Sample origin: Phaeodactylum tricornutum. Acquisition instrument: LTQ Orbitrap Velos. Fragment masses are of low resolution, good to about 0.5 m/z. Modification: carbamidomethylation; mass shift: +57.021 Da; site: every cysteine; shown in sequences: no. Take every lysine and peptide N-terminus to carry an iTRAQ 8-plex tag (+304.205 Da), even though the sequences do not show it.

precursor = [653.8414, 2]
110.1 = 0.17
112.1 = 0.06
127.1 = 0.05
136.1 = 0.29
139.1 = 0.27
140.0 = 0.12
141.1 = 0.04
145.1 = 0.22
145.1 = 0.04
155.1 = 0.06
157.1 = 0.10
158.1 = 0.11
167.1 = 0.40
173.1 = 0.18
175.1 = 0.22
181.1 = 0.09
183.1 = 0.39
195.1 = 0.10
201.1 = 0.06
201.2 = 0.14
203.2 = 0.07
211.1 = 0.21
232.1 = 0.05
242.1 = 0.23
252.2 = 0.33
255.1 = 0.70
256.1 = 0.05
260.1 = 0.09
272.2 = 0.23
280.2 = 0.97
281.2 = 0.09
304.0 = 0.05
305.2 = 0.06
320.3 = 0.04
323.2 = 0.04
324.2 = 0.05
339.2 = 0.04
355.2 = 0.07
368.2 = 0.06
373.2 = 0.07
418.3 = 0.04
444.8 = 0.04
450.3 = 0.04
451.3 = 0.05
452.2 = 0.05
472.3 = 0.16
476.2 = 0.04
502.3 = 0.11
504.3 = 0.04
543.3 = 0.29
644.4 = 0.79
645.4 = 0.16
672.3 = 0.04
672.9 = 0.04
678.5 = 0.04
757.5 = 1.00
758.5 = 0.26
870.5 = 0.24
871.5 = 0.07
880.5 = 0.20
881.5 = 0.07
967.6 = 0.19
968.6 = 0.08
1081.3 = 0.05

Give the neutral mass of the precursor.
1305.668 Da = 2 × (m/z − 1.00728).

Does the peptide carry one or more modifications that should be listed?
Modifications to report: none.

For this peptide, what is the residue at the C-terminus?
That is arginine (R).

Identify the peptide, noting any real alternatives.
IMNTACHR
Confidence: very likely, 90%

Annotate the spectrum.
| m/z | ion |
|---|---|
| 644.4 | y5 |
| 543.3 | y4 |
| 272.2 | y4(2+) |
| 175.1 | y1 |
| 967.6 | a6 |
| 110.1 | imm. H |
| 645.4 | y5+i |
| 472.3 | y3 |
| 158.1 | y1-NH3 |
| 157.1 | y1-H2O |
| 418.3 | b1 |

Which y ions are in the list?
y1, y3, y4 and y5.

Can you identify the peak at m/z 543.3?
Assignment for m/z 543.3: y4, i.e. the last 4 residues (ACHR), charge 1+.

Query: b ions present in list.
b1.